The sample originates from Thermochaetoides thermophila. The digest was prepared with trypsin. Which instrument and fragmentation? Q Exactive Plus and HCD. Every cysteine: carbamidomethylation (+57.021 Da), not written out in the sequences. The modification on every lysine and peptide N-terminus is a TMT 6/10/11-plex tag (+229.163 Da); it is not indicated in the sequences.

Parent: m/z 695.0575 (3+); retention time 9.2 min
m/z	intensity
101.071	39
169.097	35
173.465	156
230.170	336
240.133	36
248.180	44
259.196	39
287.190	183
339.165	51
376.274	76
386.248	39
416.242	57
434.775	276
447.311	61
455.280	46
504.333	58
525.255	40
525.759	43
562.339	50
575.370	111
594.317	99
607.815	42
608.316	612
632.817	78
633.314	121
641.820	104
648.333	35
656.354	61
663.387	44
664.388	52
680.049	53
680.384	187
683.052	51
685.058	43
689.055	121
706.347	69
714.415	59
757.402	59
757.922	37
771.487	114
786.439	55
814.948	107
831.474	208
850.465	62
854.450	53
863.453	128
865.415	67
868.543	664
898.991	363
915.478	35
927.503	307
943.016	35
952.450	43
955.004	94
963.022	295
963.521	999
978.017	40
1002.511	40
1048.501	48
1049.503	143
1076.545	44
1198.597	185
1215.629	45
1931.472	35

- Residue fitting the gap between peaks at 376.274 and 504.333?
  Between the peaks lies a gap of 128.059, matching glutamine (Q), for which the residue mass is 128.059.

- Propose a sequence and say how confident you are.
  GPAGGSTTGSGRPPVAQK
Confidence: very strong
Runners-up: none close

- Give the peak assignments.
  m/z 101.071: imm(Q)
m/z 169.097: int PA
m/z 230.170: tag ion
m/z 259.196: a1+
m/z 287.190: b1+
m/z 376.274: y1+
m/z 386.248: y5++
m/z 434.775: y6++
m/z 455.280: b3+
m/z 504.333: y2+
m/z 575.370: y3+
m/z 608.316: b12++
m/z 648.333: b13-NH3++
m/z 656.354: b6+
m/z 689.055: precursor-H2O+++
m/z 714.415: y12++
m/z 757.402: b7+
m/z 757.922: y13++
m/z 771.487: y5+
m/z 786.439: y14++
m/z 814.948: y15++
m/z 850.465: y16++
m/z 854.450: b17++
m/z 868.543: y6+
m/z 898.991: y17++
m/z 915.478: b9+
m/z 1002.511: b10+
m/z 1198.597: b12-NH3+
m/z 1215.629: b12+